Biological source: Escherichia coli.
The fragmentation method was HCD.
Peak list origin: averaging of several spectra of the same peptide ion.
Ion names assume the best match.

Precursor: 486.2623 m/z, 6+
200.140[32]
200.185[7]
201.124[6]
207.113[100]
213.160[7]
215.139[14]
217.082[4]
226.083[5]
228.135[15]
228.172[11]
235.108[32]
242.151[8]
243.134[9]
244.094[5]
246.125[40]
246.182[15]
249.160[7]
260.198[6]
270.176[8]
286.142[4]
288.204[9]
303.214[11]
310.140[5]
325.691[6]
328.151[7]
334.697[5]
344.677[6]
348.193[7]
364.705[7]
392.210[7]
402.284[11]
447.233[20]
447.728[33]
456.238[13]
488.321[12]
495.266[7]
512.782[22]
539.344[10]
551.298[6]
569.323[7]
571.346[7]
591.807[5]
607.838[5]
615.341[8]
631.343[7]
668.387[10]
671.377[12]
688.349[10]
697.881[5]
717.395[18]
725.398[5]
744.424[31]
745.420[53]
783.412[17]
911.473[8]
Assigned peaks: 303.214: y2+ +KR | 402.284: y3+ +V | 539.344: y4+ +H | 270.176: y4++ | 668.387: y5+ +E | 334.697: y5++ | 783.412: y6+ +D | 392.210: y6++ | 911.473: y7+ +Q | 456.238: y7++ | 512.782: y8++ +L | 569.323: y9++ +I | 235.108: b2+ +AY | 348.193: b3+ +I | 325.691: y5-H2O++ | 447.233: y7-H2O++ | 447.728: y7-NH3++ | 207.113: a2+ | 213.160: internal-IV | 215.139: internal-EI-CO | 228.172: internal-VK | 242.151: internal-LQ | 243.134: internal-EI | 244.094: internal-QD | 310.140: internal-PTE-H2O | 328.151: internal-PTE
Interpretation: AYIVSQGHLIAHGTPTEILQDEHVKR [very likely, 90%]
Mods: none | Molecular formula: C129H206N38O39 | Calculated monoisotopic mass: 2911.5304 Da | Matched intensity: 53% | Backbone bonds with an ion: 10 of 25 | Protein's organism: Escherichia coli | Residues the ladder does not order: A1-Y2, V4-E17, K25-R26